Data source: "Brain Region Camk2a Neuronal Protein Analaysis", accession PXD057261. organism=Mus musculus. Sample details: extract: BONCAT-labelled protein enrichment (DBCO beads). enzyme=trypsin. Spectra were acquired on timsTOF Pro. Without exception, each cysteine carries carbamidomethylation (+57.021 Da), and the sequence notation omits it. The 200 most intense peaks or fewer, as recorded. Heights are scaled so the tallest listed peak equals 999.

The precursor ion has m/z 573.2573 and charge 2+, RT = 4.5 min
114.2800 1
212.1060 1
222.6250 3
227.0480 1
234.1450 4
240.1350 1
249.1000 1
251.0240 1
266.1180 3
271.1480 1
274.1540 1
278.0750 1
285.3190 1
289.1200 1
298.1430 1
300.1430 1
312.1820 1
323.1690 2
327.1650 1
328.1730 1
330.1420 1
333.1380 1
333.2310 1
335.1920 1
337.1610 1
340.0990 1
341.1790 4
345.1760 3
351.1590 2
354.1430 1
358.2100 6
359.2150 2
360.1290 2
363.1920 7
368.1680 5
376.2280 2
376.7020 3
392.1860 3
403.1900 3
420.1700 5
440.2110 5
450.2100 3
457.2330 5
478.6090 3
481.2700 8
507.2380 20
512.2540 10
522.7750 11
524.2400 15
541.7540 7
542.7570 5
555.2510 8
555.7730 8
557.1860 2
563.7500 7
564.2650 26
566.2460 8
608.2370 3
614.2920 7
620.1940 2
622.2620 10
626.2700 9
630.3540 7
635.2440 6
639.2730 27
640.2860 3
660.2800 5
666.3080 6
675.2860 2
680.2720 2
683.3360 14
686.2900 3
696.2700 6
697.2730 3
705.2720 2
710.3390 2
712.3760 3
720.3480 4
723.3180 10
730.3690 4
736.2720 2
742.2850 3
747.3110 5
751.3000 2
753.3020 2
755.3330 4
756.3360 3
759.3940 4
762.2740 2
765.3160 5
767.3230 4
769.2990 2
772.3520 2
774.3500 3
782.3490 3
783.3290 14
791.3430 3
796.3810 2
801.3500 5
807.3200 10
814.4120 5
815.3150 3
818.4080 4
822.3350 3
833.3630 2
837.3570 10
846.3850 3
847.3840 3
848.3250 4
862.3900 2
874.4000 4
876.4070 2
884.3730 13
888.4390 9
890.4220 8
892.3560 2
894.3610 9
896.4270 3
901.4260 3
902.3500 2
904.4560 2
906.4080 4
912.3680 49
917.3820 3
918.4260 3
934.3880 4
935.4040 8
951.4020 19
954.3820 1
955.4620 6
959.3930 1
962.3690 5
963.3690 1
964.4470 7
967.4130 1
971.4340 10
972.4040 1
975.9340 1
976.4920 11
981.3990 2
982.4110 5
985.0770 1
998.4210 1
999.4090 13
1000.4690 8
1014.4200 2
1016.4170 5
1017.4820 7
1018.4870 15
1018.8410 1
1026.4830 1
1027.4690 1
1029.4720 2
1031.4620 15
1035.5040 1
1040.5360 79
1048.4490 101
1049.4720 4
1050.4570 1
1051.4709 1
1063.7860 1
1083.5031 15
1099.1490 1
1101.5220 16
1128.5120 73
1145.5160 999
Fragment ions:
* 234.1450 = y(2)
* 345.1760 = y(3)-H2O
* 363.1920 = y(3)
* 507.2380 = y(5)
* 524.2400 = b(5)
* 622.2620 = y(6)
* 639.2730 = b(6)
* 723.3180 = y(7)
* 755.3330 = a(8)
* 756.3360 = a(8) 13C
* 765.3160 = b(8)-H2O
* 783.3290 = b(8)
* 837.3570 = y(8)
* 884.3730 = a(9)
* 894.3610 = b(9)-H2O
* 912.3680 = b(9)
* 934.3880 = y(9)-NH3
* 951.4020 = y(9)
* 981.3990 = b(10)-H2O
* 999.4090 = b(10)
* 1048.4490 = y(10)
First choice: PPNNTDGSESK
How sure: secure
Intensity explained: 17%
Bond coverage: 9 of 10
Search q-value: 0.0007
Protein: Trafficking protein particle complex 8 (Trappc8, A0A286YCX6)
Location: 309-319
Taxon: Mus musculus
Measured neutral mass: 1144.500 Da
Specificity: one end was not made by the enzyme
Residues whose order the peaks leave open: G7-S8